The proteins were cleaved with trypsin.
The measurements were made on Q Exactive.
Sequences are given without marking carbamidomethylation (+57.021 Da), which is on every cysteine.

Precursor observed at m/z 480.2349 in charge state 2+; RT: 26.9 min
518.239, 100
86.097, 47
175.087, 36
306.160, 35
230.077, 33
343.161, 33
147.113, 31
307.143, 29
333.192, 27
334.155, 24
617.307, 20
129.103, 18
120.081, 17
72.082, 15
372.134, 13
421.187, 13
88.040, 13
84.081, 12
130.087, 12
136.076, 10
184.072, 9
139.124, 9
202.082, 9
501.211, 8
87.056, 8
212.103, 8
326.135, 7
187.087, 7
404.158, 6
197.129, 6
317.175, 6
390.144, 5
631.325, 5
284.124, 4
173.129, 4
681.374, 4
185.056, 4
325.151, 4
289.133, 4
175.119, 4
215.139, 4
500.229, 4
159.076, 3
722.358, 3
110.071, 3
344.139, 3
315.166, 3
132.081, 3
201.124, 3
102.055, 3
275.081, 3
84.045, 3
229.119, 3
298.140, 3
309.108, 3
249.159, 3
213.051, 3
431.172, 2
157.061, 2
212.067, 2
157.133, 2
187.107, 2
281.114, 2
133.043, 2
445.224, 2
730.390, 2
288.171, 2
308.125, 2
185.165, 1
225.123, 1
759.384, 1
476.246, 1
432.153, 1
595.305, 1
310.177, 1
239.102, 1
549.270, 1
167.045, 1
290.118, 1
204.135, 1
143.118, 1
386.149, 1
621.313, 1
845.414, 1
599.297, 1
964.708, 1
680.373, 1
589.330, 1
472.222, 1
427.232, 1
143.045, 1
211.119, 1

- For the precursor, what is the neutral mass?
  The neutral mass is 958.455 Da, from (m/z − 1.00728) × 2.

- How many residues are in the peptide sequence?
  It has 8 residues.

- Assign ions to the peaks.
  m/z 147.113: y(1)
m/z 307.143: y(2)
m/z 421.187: y(3)
m/z 518.239: y(4)
m/z 617.307: y(5)
m/z 730.390: y(6)
m/z 845.414: y(7)
m/z 230.077: b(2)
m/z 343.161: b(3)
m/z 129.103: y(1)-H2O
m/z 130.087: y(1)-NH3
m/z 289.133: y(2)-H2O
m/z 290.118: y(2)-NH3
m/z 404.158: y(3)-NH3
m/z 500.229: y(4)-H2O
m/z 501.211: y(4)-NH3
m/z 212.067: b(2)-H2O
m/z 213.051: b(2)-NH3
m/z 325.151: b(3)-H2O
m/z 326.135: b(3)-NH3
m/z 87.056: a(1)
m/z 202.082: a(2)
m/z 315.166: a(3)
m/z 197.129: VP internal
m/z 201.124: DL-CO internal
m/z 212.103: PN internal
m/z 229.119: DL internal
m/z 275.081: NC internal
m/z 372.134: PNC internal
m/z 72.082: imm V
m/z 84.081: imm K-NH3
m/z 86.097: imm L/I
m/z 88.040: imm D
m/z 133.043: imm C(cam)

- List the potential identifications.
  NDLVPNCK (confidence 99%)

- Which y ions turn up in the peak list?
  y1, y2, y3, y4, y5, y6 and y7.

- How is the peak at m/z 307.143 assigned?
  At m/z 307.143: y(2), corresponding to the last 2 residues (CK), charge 1+.

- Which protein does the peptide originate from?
  Cupin domain protein (FUT82_04570, A0A0B7GUV0, Treponema phagedenis), residues 31 to 38.

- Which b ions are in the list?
  b2 and b3.